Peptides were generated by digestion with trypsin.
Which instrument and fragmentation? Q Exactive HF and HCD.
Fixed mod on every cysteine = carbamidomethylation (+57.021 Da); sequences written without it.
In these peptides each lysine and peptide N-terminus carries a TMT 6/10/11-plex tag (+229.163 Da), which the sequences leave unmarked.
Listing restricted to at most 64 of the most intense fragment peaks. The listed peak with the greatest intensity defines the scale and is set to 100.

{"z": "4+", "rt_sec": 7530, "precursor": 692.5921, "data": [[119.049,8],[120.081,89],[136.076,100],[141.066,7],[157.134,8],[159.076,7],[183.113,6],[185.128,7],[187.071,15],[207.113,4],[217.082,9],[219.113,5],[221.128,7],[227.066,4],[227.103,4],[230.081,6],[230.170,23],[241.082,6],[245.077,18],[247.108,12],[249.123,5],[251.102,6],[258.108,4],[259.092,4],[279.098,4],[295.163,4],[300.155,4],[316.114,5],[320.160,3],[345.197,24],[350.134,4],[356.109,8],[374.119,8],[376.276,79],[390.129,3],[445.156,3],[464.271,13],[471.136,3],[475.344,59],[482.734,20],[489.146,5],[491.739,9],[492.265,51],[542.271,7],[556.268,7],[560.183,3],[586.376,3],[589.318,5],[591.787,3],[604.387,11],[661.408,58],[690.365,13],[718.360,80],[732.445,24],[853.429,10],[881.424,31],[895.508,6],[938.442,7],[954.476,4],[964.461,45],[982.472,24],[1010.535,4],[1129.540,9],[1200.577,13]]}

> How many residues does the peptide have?
20 residues in total.

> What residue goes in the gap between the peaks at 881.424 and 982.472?
The match is threonine (T): gap 101.048, residue mass 101.048.

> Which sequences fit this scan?
DFPEYTFAIADEEDYAGEVK (almost certain)

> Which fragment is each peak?
120.081 is immonium F | 136.076 is immonium Y | 157.134 is int AI-CO | 159.076 is int AD-CO | 185.128 is int AI | 187.071 is int AD | 217.082 is int DE-CO | 219.113 is int FA | 221.128 is int TF-CO | 227.066 is int DE-H2O | 227.103 is int PE | 230.170 is whole tag | 241.082 is int EE-H2O | 245.077 is int DE | 249.123 is int TF | 251.102 is int DY-CO | 258.108 is int AGE | 259.092 is int EE | 279.098 is int DY | 300.155 is int IAD | 316.114 is int ADE | 320.160 is int TFA | 345.197 is b1 | 350.134 is int DYA | 356.109 is int DEE-H2O | 374.119 is int DEE | 376.276 is y1 | 445.156 is int ADEE | 464.271 is a2 | 475.344 is y2 | 489.146 is int DEED | 492.265 is b2 | 586.376 is y3-H2O | 589.318 is b3 | 604.387 is y3 | 661.408 is y4 | 690.365 is a4 | 718.360 is b4 | 732.445 is y5 | 853.429 is a5 | 881.424 is b5 | 895.508 is y6 | 954.476 is a6 | 964.461 is b6-H2O | 982.472 is b6 | 1010.535 is y7 | 1129.540 is b7 | 1200.577 is b8

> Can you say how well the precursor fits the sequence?
The calculated m/z comes out at 692.5902, for an error of +2.7 ppm.

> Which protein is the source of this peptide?
Protein disulfide-isomerase A4 (PDIA4, P13667), residues 444 to 463.

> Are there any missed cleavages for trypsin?
Zero.

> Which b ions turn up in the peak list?
b1, b2, b3, b4, b5, b6, b7 and b8.